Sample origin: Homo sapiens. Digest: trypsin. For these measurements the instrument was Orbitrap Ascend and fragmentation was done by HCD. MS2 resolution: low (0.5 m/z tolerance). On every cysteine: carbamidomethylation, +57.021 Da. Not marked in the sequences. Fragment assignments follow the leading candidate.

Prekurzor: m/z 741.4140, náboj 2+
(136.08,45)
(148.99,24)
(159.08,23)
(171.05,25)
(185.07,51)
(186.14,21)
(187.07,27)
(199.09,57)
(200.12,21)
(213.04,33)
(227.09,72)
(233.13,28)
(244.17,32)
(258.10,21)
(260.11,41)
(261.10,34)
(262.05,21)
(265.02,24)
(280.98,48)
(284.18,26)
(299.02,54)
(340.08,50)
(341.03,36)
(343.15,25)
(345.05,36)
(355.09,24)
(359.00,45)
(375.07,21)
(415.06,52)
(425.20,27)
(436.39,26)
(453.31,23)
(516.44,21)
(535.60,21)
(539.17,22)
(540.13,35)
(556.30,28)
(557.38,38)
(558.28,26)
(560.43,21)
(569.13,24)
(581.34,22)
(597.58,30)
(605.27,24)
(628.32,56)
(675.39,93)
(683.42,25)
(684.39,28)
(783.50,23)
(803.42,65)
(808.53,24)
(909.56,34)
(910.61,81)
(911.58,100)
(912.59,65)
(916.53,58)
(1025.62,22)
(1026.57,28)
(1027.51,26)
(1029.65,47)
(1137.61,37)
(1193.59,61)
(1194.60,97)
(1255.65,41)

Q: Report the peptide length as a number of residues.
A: 12 residues.

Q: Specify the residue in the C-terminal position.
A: Arginine, R.

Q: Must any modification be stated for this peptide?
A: Yes. Modification list: a heavy SILAC label on R12.

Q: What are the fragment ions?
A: 185.07 y1; 415.06 y3; 675.39 y5; 803.42 y6; 916.53 y7; 1029.65 y8; 1255.65 y10; 628.32 y10++; 227.09 b2; 453.31 b4; 199.09 a2; 425.20 a4; 136.08 imm Y

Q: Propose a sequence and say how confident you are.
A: LLPELLQPYTER[Label:13C(6)15N(4)]
Conf.: very strong, 99%

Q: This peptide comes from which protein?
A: Bifunctional coenzyme A synthase (COASY, Q13057), residues 236 to 247.

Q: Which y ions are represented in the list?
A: y1, y3, y5, y6, y7, y8 and y10.